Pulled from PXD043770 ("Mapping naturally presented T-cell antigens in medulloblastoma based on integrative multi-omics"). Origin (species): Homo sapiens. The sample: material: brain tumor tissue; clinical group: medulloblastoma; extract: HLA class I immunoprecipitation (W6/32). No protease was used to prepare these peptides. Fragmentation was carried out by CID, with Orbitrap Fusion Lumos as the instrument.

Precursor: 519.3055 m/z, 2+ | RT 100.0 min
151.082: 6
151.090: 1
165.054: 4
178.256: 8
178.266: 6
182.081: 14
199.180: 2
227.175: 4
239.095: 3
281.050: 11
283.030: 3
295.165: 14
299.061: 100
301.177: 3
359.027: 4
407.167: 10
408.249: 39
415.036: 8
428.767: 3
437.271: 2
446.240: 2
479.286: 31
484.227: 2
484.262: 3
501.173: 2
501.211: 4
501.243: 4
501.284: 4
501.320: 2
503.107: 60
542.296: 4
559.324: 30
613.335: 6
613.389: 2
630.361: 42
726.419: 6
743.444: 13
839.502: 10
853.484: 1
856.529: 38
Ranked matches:
- ALFNLALLY: confident
PTMs: none
Theoretical neutral mass: 1036.5957 Da
Mass error: +0.7 ppm
Explained intensity: 50%
Bond coverage: 6 of 8
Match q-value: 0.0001
Protein's organism: Homo sapiens
Observed mass: 1036.596 Da
What each peak is:
m/z 182.081: y1 +Y
m/z 295.165: y2 +L
m/z 408.249: y3 +L
m/z 479.286: y4 +A
m/z 853.484: y7 +FNL
m/z 446.240: b4
m/z 559.324: b5 +L
m/z 630.361: b6 +A
m/z 743.444: b7 +L
m/z 856.529: b8 +L
m/z 542.296: b5-NH3
m/z 613.335: b6-NH3
m/z 726.419: b7-NH3
m/z 839.502: b8-NH3
m/z 199.180: int LL-CO
m/z 227.175: int LL